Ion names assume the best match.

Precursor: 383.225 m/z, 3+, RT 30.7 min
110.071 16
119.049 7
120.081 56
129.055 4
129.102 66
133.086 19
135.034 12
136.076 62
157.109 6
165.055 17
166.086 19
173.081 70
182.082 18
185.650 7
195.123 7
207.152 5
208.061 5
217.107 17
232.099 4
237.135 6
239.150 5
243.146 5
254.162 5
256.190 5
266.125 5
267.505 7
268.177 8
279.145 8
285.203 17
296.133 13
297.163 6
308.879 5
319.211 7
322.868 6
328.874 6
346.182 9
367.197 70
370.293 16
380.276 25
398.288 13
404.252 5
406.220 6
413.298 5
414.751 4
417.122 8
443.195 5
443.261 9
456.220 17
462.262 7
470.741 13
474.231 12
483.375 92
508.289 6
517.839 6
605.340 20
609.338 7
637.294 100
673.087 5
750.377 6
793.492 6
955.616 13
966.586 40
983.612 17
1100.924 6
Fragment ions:
ion	m/z
y5	637.294
imm(Y)	136.076
b8	966.586
b3-H2O	380.276
y1	182.082
PRSD internal	456.220
b2	285.203
a3	370.293
b3	398.288
b2-NH3	268.177
y6	750.377
b4²⁺	256.190
Peptide call: RKILPRSDY
Confidence: firm
Mods: none | Molecular formula: C51H86N16O14 | Bonds covered: 4 of 8 | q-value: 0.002 | Order taken from the database: R1-K2, P5-D8

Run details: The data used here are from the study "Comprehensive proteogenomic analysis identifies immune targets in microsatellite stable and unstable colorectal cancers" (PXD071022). This sample is of Homo sapiens origin. Recorded for this sample: material: primary tumor tissue (colon); clinical group: colorectal adenocarcinoma; extract: HLA class I peptides (W6/32 immunoprecipitation). No protease digestion was performed before the peptides were measured. The measurements were made on Orbitrap Ascend.